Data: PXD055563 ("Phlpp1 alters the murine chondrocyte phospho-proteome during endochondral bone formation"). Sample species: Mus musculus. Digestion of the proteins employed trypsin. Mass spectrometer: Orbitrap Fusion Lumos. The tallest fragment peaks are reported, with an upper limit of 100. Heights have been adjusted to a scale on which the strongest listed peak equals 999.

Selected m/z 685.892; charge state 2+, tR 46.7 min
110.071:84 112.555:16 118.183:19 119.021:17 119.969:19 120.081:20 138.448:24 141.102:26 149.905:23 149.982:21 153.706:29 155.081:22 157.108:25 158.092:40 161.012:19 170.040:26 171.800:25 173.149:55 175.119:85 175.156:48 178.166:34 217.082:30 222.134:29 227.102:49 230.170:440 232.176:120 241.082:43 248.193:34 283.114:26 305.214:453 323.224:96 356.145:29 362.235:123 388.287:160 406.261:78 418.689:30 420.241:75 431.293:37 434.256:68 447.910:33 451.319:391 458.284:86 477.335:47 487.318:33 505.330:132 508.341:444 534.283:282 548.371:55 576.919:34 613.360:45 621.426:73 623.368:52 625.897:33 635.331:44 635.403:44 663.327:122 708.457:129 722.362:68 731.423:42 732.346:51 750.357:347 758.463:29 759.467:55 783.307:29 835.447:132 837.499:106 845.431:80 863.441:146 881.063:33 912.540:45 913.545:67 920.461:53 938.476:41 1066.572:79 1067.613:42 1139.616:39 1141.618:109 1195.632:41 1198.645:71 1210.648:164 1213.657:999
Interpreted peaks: {"451.319": "y1 +K[TMTpro]", "508.341": "y2 +G", "621.426": "y3 +I", "708.457": "y4 +S", "837.499": "y5 +E", "362.235": "b1 +[TMTpro]-G", "534.283": "b3 +GD", "663.327": "b4 +E", "750.357": "b5 +S", "863.441": "b6 +I", "920.461": "b7 +G", "732.346": "b5-H2O", "845.431": "b6-H2O", "635.331": "a4", "722.362": "a5", "835.447": "a6", "305.214": "tag ion"}
Candidate sequences:
#1 [TMTpro]-GGDESIGK[TMTpro] (0.99)
Monoisotopic mass: 1369.7698 Da; Explained intensity: 40%; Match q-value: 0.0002; Species: Mus musculus; Residues whose order the peaks leave open: G2-D3